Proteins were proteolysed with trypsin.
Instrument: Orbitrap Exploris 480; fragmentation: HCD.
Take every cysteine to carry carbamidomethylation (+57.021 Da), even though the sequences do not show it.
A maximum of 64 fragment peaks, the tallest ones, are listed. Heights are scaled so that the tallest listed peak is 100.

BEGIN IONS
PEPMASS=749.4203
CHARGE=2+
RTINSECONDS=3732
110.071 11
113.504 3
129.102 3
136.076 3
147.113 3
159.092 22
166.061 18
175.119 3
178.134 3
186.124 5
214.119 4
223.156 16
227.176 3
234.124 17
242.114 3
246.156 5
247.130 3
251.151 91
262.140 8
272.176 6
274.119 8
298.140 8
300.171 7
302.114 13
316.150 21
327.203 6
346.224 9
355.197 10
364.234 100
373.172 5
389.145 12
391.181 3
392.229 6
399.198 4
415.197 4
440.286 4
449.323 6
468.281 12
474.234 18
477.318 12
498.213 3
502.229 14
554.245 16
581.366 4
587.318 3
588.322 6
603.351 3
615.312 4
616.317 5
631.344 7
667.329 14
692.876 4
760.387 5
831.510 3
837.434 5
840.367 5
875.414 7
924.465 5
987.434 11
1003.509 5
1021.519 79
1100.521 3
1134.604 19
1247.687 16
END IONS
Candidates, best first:
#1 LHLIPSGILYEDK	confident
PTMs: none
Calculated mass: 1496.8239 Da
Share of listed intensity explained: 63%
Bond coverage: 11 of 12
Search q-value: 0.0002
Observed mass: 1496.826 Da
Order taken from the database: G7-I8
Peak identities: 147.113 y1 | 262.140 y2 | 391.181 y3 | 554.245 y4 | 667.329 y5 | 837.434 y7 | 924.465 y8 | 1021.519 y9 | 1134.604 y10 | 1247.687 y11 | 692.876 y12++ | 251.151 b2 | 364.234 b3 | 477.318 b4 | 831.510 b8 | 129.102 y1-H2O | 373.172 y3-H2O | 1003.509 y9-H2O | 346.224 b3-H2O | 223.156 a2 | 449.323 a4 | 227.176 internal LI | 242.114 internal PSG | 355.197 internal IPSG | 468.281 internal PSGIL | 631.344 internal PSGILY | 110.071 imm H | 136.076 imm Y
Further peaks fit a co-eluting peptide: NVNAIFGAVDYCR (2+, m/z 749.86): 175.119 y1 | 214.119 b2 | 399.198 b4 | 498.213 y3 | 840.367 y7 | 987.434 y8 | 1100.521 y9